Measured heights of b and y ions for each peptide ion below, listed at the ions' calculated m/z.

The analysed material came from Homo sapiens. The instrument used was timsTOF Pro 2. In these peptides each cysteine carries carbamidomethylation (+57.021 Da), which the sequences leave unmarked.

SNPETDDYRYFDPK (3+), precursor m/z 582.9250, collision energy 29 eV
pk 244.166 100 "y2"
pk 359.193 29 "y3"
pk 428.178 18 "b4"
pk 494.748 35 "y7++"
pk 660.299 38 "y10++"
pk 669.324 40 "y5"
pk 724.820 16 "y11++"
pk 752.305 34 "b12++"
pk 773.346 98 "y12++"
pk 825.425 26 "y6"
pk 988.489 25 "y7"
pk 1078.444 19 "b9"

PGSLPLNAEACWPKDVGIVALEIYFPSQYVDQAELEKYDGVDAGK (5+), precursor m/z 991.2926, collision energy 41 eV
pk 390.198 23 "y4"
pk 546.288 34 "y6"
pk 565.334 31 "b6"
pk 679.377 31 "b7"
pk 750.414 36 "b8"
pk 819.386 32 "y15++"
pk 824.378 27 "y8"
pk 868.427 29 "b16++"
pk 879.457 17 "b9"
pk 952.473 14 "y9"
pk 953.480 28 "b18++"
pk 1003.014 23 "b19++"
pk 1014.481 29 "y18++"
pk 1038.533 24 "b20++"
pk 1095.075 27 "b21++"
pk 1106.524 100 "y20++"
pk 1159.596 36 "b22++"
pk 1180.058 35 "y21++"
pk 1216.138 26 "b23++"
pk 1261.590 39 "y22++"
pk 1296.604 18 "b12"
pk 1318.132 40 "y23++"
pk 1371.204 27 "b25++"
pk 1382.653 22 "y24++"
pk 1474.714 47 "y26++"
pk 1522.738 24 "y14"

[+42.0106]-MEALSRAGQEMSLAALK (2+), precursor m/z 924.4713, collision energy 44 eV
pk 331.234 92 "y3"
pk 574.254 67 "b5"
pk 730.355 12 "b6"
pk 733.428 80 "y7"
pk 986.472 58 "b9"
pk 1115.515 64 "b10"
pk 1118.587 100 "y11"

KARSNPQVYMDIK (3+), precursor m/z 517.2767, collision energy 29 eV
pk 260.197 89 "y2"
pk 327.688 63 "b6++"
pk 375.224 32 "y3"
pk 391.717 57 "b7++"
pk 441.251 67 "b8++"
pk 497.257 84 "y8++"
pk 506.264 40 "y4"
pk 557.315 54 "b5"
pk 588.303 73 "b10++"
pk 645.817 62 "b11++"
pk 654.368 38 "b6"
pk 669.328 100 "y5"
pk 711.364 52 "y12++"
pk 768.396 86 "y6"
pk 782.427 40 "b7"
pk 881.495 71 "b8"
pk 896.455 48 "y7"
pk 993.507 27 "y8"